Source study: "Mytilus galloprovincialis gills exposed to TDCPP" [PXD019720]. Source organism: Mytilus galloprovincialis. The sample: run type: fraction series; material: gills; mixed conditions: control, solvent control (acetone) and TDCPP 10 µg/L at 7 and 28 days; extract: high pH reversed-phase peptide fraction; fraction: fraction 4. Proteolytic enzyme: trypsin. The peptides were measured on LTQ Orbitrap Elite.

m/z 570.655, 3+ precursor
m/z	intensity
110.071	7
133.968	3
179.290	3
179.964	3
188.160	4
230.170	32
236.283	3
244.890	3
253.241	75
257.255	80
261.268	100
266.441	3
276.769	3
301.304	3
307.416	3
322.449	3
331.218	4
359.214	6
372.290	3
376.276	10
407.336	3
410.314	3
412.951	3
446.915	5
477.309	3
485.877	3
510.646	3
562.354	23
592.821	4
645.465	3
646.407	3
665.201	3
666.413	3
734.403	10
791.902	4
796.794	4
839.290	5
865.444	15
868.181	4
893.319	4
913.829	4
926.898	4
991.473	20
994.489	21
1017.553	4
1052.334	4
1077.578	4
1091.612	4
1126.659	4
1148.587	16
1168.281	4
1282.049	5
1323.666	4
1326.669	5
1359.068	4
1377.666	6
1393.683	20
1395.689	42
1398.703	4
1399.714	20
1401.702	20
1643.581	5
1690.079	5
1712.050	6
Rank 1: [TMT6plex]-EK[TMT6plex]EMGDWK[TMT6plex] (0.99)
Modifications: a TMT 6/10/11-plex tag on the N-terminus, a TMT 6/10/11-plex tag on K2 and a TMT 6/10/11-plex tag on K8 | Elemental formula: C68[13C]12H127N14[15N]3O21S | Calculated monoisotopic mass: 1708.9427 Da | Matched intensity: 17% | Cleavages seen: 6 of 7 | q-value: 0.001 | Source protein: non-specific serine/threonine protein kinase (MGAL_10B089353, A0A8B6EE61) | Taxon: Mytilus galloprovincialis | Observed mass: 1708.943 Da
Interpreted peaks: 376.276 = y1, 562.354 = y2, 734.403 = y4, 865.444 = y5, 994.489 = y6, 359.214 = b1, 331.218 = a1, 230.170 = whole tag